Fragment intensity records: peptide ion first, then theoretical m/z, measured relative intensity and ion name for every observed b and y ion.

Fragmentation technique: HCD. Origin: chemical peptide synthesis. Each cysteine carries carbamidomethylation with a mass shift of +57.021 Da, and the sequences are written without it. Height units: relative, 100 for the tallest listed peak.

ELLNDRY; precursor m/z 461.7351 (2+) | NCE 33
(182.081 11) = y1
(243.134 12) = b2
(338.182 20) = y2
(340.672 3) = y5²⁺
(453.209 24) = y3
(567.252 100) = y4
(680.336 80) = y5
(793.420 4) = y6

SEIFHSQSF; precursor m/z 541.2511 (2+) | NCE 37
(166.086 100) = y1
(217.082 84) = b2
(253.118 32) = y2
(330.166 13) = b3
(468.209 2) = y4
(477.234 3) = b4
(605.268 20) = y5
(614.293 15) = b5
(701.325 13) = b6
(752.336 10) = y6
(829.384 6) = b7
(865.420 10) = y7
(916.416 3) = b8

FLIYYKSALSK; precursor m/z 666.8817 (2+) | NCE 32
(147.113 13) = y1
(234.145 17) = y2
(261.160 100) = b2
(347.229 5) = y3
(374.244 20) = b3
(398.732 4) = y7²⁺
(418.266 5) = y4
(480.263 19) = y8²⁺
(505.298 21) = y5
(536.805 40) = y9²⁺
(537.307 26) = b4
(593.348 13) = y10²⁺
(633.393 23) = y6
(796.456 41) = y7
(959.520 68) = y8
(986.535 2) = b8
(1072.604 38) = y9
(1099.619 2) = b9
(1185.688 2) = y10

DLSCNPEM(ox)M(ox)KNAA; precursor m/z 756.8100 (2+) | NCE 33
(161.092 12) = y2
(229.118 100) = b2
(275.135 7) = y3
(316.150 42) = b3
(349.154 3) = y6²⁺
(403.230 22) = y4
(462.202 21) = y8²⁺
(476.181 6) = b4
(519.223 5) = y9²⁺
(550.265 12) = y5
(590.224 10) = b5
(599.238 3) = y10²⁺
(642.755 2) = y11²⁺
(676.768 1) = b11²⁺
(687.277 2) = b6
(697.301 14) = y6
(712.286 3) = b12²⁺
(816.319 4) = b7
(826.343 5) = y7
(923.396 56) = y8
(963.355 2) = b8
(1037.439 11) = y9
(1197.470 3) = y10
(1284.502 3) = y11

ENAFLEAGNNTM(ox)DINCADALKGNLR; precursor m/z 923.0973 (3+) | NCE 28
(175.119 24) = y1
(244.093 51) = b2
(288.203 7) = y2
(315.130 100) = b3
(402.246 8) = y3
(443.759 3) = y8²⁺
(459.267 78) = y4
(462.198 28) = b4
(575.282 16) = b5
(587.362 51) = y5
(616.314 20) = y11²⁺
(672.856 8) = y12²⁺
(700.446 15) = y6
(704.325 7) = b6
(730.370 12) = y13²⁺
(771.484 58) = y7
(803.887 10) = y14²⁺
(854.411 13) = y15²⁺
(886.510 24) = y8
(911.433 17) = y16²⁺
(957.548 18) = y9
(968.454 12) = y17²⁺
(996.965 51) = y18²⁺
(1032.484 58) = y19²⁺
(1097.005 46) = y20²⁺
(1117.578 25) = y10
(1227.081 9) = y22²⁺
(1231.621 59) = y11
(1262.600 5) = y23²⁺
(1344.705 22) = y12
(1459.732 13) = y13
(1606.768 7) = y14

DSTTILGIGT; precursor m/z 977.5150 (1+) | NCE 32
(177.087 12) = y2
(203.066 24) = b2
(290.171 12) = y3
(304.114 12) = b3
(347.193 12) = y4
(405.162 100) = b4
(460.277 40) = y5
(518.246 80) = b5
(631.330 32) = b6
(688.351 84) = b7
(801.435 12) = b8

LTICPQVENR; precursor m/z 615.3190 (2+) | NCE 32
(175.119 3) = y1
(215.139 18) = b2
(289.162 8) = y2
(328.223 2) = b3
(371.696 14) = y6²⁺
(418.204 6) = y3
(451.711 17) = y7²⁺
(488.254 2) = b4
(517.273 5) = y4
(645.331 5) = y5
(742.384 100) = y6
(902.415 40) = y7
(1015.499 18) = y8
(1116.547 3) = y9

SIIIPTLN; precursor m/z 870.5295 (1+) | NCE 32
(133.061 4) = y1
(201.123 36) = b2
(246.145 19) = y2
(314.207 74) = b3
(347.193 3) = y3
(427.292 8) = b4
(444.245 100) = y4
(557.329 11) = y5
(625.392 5) = b6

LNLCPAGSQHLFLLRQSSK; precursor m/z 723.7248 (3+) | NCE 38
(147.113 17) = y1
(161.092 6) = y3²⁺
(225.121 4) = y4²⁺
(228.134 100) = b2
(341.218 28) = b3
(449.235 4) = y4
(605.337 15) = y5
(614.862 9) = y10²⁺
(669.339 5) = b6
(678.891 5) = y11²⁺
(718.421 13) = y6
(722.407 4) = y12²⁺
(750.918 13) = y13²⁺
(786.436 15) = y14²⁺
(831.505 22) = y7
(834.963 46) = y15²⁺
(914.978 8) = y16²⁺
(978.573 50) = y8
(1091.657 27) = y9
(1228.716 25) = y10
(1443.807 6) = y12
(1500.828 7) = y13
(1668.918 5) = y15

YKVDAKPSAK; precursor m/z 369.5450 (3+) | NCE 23
(147.113 7) = y1
(201.621 27) = y4²⁺
(218.150 7) = y2
(265.668 4) = y5²⁺
(292.166 16) = b2
(301.187 74) = y6²⁺
(305.182 6) = y3
(353.200 9) = b6²⁺
(358.701 8) = y7²⁺
(391.234 5) = b3
(402.235 100) = y4
(408.235 51) = y8²⁺
(472.282 36) = y9²⁺
(480.761 6) = b9²⁺
(506.261 47) = b4
(577.298 11) = b5
(601.367 8) = y6
(716.394 11) = y7

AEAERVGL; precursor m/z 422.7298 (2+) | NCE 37
(132.102 8) = y1
(189.123 7) = y2
(201.087 43) = b2
(272.124 1) = b3
(288.192 3) = y3
(357.182 16) = b7²⁺
(444.293 20) = y4
(557.268 5) = b5
(573.336 20) = y5
(644.373 100) = y6
(773.415 11) = y7

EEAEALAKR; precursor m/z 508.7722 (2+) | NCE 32
(175.119 28) = y1
(244.171 3) = y4²⁺
(259.092 32) = b2
(279.690 19) = y5²⁺
(303.214 12) = y2
(330.130 10) = b3
(344.211 10) = y6²⁺
(374.251 50) = y3
(379.730 30) = y7²⁺
(444.251 8) = y8²⁺
(487.335 53) = y4
(558.372 100) = y5
(687.415 62) = y6
(758.452 94) = y7
(887.495 7) = y8

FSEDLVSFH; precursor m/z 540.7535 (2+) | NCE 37
(156.077 100) = y1
(235.108 17) = b2
(303.145 35) = y2
(364.150 1) = b3
(390.177 59) = y3
(479.177 6) = b4
(489.246 21) = y4
(602.330 10) = y5
(717.357 11) = y6
(846.399 6) = y7
(933.431 10) = y8

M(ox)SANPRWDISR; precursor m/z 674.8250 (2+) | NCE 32
(175.119 38) = y1
(235.075 11) = b2
(262.151 7) = y2
(306.112 6) = b3
(375.235 100) = y3
(420.155 5) = b4
(465.251 21) = y7²⁺
(487.711 3) = b8²⁺
(490.262 8) = y4
(522.273 2) = y8²⁺
(557.791 9) = y9²⁺
(601.307 24) = y10²⁺
(673.309 2) = b6
(676.341 12) = y5
(929.495 2) = y7
(974.415 32) = b8
(1087.499 3) = b9
(1174.531 4) = b10
(1201.607 3) = y10